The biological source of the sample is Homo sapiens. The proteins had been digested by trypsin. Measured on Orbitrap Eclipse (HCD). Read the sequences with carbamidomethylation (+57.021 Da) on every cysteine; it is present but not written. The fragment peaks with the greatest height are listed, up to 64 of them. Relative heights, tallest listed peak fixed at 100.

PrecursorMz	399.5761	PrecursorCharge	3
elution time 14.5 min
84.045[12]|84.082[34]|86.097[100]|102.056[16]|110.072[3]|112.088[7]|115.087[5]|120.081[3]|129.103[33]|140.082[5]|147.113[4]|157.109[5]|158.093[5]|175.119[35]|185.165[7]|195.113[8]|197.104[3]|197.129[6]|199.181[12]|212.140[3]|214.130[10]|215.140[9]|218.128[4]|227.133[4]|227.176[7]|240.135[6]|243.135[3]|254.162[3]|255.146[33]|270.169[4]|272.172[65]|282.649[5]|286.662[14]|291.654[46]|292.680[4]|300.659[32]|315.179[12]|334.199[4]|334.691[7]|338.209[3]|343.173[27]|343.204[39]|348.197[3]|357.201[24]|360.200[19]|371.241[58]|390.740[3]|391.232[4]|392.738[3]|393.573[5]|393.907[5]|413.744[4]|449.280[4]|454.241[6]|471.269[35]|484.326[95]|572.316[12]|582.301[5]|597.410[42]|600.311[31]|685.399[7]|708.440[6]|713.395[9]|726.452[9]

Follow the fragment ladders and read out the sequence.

A precursor at m/z 399.5761 with charge 3+ means a neutral mass of 1195.706 Da.

The y series is read from the C-terminus and starts from water plus a proton (19.018):
y1 175.119: +156.101 = R
y2 272.172: +97.053 = P
y3 371.241: +99.069 = V
y4 484.326: +113.085 = L/I
y5 597.410: +113.084 = L/I
y6 726.452: +129.042 = E
Subtracting the last y ion from MH+: 470.26 = a stretch of undetermined residues

From the N-terminus, the b series, with one proton (1.007) as its origin:
b2 214.130: +213.123 = possibly G + R, or N + V (order not shown)
b3 343.173: +129.043 = E
b4 471.269: +128.096 = K
b5 600.311: +129.042 = E
b6 713.395: +113.084 = L/I

These singly charged ions give only part of the sequence: (213.123 Da)EKELLVPR. Any L could be I.

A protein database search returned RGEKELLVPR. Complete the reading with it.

The gap of 213.123 is RG, calculated 213.123.
The whole peptide comes to 1195.704 Da, against 1195.706 measured.

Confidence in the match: secure, 99%
Labelled peaks: 175.119 is y1, 272.172 is y2, 371.241 is y3, 484.326 is y4, 597.410 is y5, 726.452 is y6, 214.130 is b2, 343.173 is b3, 471.269 is b4, 600.311 is b5, 300.659 is b5^2, 713.395 is b6, 357.201 is b6^2, 413.744 is b7^2, 157.109 is y1-H2O, 158.093 is y1-NH3, 254.162 is y2-H2O, 255.146 is y2-NH3, 708.440 is y6-H2O, 197.104 is b2-NH3, 454.241 is b4-NH3, 227.133 is b4-H2O^2, 582.301 is b5-H2O, 291.654 is b5-H2O^2, 348.197 is b6-H2O^2, 315.179 is a3, 572.316 is a5, 685.399 is a6, 393.573 is precursor-H2O^3, 197.129 is internal-VP, 199.181 is internal-LL-CO, 215.140 is internal-EL-CO, 227.176 is internal-LL, 243.135 is internal-EL, 84.045 is E-H2O immonium, 84.082 is K-NH3 immonium, 86.097 is L/I immonium, 102.056 is E immonium, 112.088 is R-NH3 immonium, 393.907 is precursor-H2O^3 iso1